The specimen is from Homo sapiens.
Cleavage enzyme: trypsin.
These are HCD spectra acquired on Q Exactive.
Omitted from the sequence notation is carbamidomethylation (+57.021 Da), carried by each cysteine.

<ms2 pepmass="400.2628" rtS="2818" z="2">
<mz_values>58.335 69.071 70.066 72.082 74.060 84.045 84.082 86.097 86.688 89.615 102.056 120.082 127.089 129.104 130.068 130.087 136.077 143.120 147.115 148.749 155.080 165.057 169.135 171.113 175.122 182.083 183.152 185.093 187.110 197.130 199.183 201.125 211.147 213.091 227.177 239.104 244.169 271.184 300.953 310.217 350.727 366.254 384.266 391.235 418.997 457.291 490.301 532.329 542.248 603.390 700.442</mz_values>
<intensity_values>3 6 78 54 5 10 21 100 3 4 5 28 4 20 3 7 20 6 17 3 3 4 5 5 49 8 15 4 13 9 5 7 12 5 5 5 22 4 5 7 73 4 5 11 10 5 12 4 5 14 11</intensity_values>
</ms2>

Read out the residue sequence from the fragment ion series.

The precursor's neutral mass is 798.511 Da, given m/z 400.2628 and charge 2+.

The y ladder begins at 19.018 (water plus a proton) and is read from the C-terminus:
y1 147.115: +128.097 = K
y2 244.169: +97.054 = P
y3 391.235: +147.066 = F
y4 490.301: +99.066 = V
y5 603.390: +113.089 = L/I
y6 700.442: +97.052 = P
MH+ - last y ion: 99.08 = V

From a start of one proton (1.007), the b ions read from the N-terminal end:
b2 197.130: +196.123 = perhaps P + V (order unknown)
b3 310.217: +113.087 = L/I

With a calculated mass of 798.500 Da, VPLVFPK is the matched peptide. The steps do not tell L from I, so the letters chosen there are not shown by the ladders.

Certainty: near certain, 99%
Annotated peaks: 86.097 is imm L/I | 70.066 is imm P | 350.727 is y(6)++ | 72.082 is imm V | 120.082 is imm F | 244.169 is y(2)+ | 84.082 is imm K-NH3 | 129.104 is y(1)-H2O+ | 147.115 is y(1)+ | 183.152 is int(PL-CO) | 603.390 is y(5)+ | 490.301 is y(4)+ | 211.147 is int(PL) | 391.235 is y(3)+ | 700.442 is y(6)+ | 197.130 is b(2)+ | 130.087 is y(1)-NH3+ | 310.217 is b(3)+ | 169.135 is a(2)+